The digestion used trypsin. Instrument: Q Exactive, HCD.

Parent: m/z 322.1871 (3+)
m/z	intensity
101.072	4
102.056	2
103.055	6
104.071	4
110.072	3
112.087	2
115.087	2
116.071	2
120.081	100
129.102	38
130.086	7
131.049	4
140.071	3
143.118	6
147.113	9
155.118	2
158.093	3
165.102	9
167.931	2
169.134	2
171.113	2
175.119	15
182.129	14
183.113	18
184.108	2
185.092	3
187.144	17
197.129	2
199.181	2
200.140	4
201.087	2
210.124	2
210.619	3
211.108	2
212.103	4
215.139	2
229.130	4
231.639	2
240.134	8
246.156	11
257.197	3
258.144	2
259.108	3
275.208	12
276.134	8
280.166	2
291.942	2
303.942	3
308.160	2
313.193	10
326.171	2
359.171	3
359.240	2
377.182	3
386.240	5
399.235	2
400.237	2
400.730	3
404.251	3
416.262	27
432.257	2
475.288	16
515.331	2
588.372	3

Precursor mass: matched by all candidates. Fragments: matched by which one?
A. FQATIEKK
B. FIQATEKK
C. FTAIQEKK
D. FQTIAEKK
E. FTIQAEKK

Option D, FQTIAEKK.

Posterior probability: 99%
What each peak is:
mz,ion
147.113,y1+
275.208,y2+
404.251,y3+
475.288,y4+
588.372,y5+
276.134,b2+
377.182,b3+
129.102,y1-H2O+
130.086,y1-NH3+
257.197,y2-H2O+
386.240,y3-H2O+
400.237,y7-H2O++
400.730,y7-NH3++
259.108,b2-NH3+
359.171,b3-H2O+
101.072,Q immonium
102.056,E immonium
120.081,F immonium